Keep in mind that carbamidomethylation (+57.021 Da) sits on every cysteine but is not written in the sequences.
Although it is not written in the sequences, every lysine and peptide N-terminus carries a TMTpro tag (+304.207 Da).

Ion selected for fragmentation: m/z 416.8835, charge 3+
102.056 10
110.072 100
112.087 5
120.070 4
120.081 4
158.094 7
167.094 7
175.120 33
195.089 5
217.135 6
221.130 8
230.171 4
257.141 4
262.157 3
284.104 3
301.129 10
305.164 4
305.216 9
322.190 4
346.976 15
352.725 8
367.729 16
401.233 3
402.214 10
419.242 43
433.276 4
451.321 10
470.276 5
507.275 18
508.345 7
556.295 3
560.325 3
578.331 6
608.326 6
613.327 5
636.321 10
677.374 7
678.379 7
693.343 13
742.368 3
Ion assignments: 175.120 = y1; 322.190 = y2; 419.242 = y3; 556.295 = y4; 613.327 = y5; 742.368 = y6; 507.275 = b2; 636.321 = b3; 693.343 = b4; 158.094 = y1-NH3; 305.164 = y2-NH3; 401.233 = y3-H2O; 402.214 = y3-NH3; 608.326 = a3; 167.094 = int GH-CO; 195.089 = int GH; 102.056 = imm(E); 110.072 = imm(H); 112.087 = imm(R-NH3); 120.081 = imm(F); 305.216 = cleaved tag
First choice: SDEGHPFR
Estimated confidence: 99%
Theoretical neutral mass: 1247.6219 Da; Precursor error: +5.4 ppm; Intensity explained: 70%; Backbone bonds with an ion: 6 of 7; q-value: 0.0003; Protein match: Reticulon-4 (Rtn4, Q99P72); Protein positions: 1037-1044; Taxon: Mus musculus; Neutral mass: 1247.629 Da

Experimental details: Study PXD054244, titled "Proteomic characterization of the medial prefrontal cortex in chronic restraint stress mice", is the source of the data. The sample analysed here came from Mus musculus. Recorded for this sample: material: medial prefrontal cortex. The sample was digested using trypsin. MS instrument: Orbitrap Fusion Lumos.